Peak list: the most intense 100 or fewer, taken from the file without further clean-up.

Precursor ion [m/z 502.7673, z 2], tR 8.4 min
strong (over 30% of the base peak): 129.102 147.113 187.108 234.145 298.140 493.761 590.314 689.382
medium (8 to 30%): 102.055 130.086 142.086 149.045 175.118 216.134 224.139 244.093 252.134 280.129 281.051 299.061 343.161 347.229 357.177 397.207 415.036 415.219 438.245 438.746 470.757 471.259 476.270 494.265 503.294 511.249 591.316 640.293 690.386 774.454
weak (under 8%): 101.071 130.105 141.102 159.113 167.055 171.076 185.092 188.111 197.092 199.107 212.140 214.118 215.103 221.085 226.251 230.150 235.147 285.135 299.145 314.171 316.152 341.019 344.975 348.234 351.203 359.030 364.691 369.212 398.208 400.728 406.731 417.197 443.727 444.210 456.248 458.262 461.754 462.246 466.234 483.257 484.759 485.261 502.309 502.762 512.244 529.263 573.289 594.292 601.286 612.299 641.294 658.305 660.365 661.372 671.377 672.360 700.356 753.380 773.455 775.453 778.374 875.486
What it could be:
- EK[+58.0055]VNELSK [medium, 75%]
- another sequence or form [very low, 25%]
Neutral mass: 1003.520 Da
What each peak is: 102.055 -> a1 | 129.102 -> y1-H2O | 130.086 -> y1-NH3 | 130.105 -> y1-H2O iso1 | 147.113 -> y1 | 214.118 -> internal-VN | 216.134 -> y2-H2O | 234.145 -> y2 | 235.147 -> y2 iso1 | 244.093 -> internal-NE | 298.140 -> b2-H2O | 299.145 -> b2-H2O iso1 | 316.152 -> b2 | 343.161 -> internal-VNE | 347.229 -> y3 | 348.234 -> y3 iso1 | 357.177 -> internal-NEL | 397.207 -> b3-H2O | 398.208 -> b3-H2O iso1 | 415.219 -> b3 | 438.245 -> y7++ | 438.746 -> y7++ iso1 | 444.210 -> internal-NELS | 456.248 -> internal-VNEL | 458.262 -> y4-H2O | 476.270 -> y4 | 493.761 -> precursor-H2O++ | 494.265 -> precursor-H2O++ iso1 | 511.249 -> b4-H2O | 529.263 -> b4 | 573.289 -> y5-NH3 | 590.314 -> y5 | 591.316 -> y5 iso1 | 640.293 -> b5-H2O | 641.294 -> b5-H2O iso1 | 658.305 -> b5 | 671.377 -> y6-H2O | 672.360 -> y6-NH3 | 689.382 -> y6 | 690.386 -> y6 iso1 | 753.380 -> b6-H2O | 875.486 -> y7

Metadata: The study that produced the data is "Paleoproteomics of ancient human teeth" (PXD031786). Species of origin: Homo sapiens. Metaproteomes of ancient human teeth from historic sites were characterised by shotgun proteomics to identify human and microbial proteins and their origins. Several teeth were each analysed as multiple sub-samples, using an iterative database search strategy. Recorded for this sample: material: ancient tooth. The digest was prepared with trypsin. The instrument was Orbitrap Exploris 480.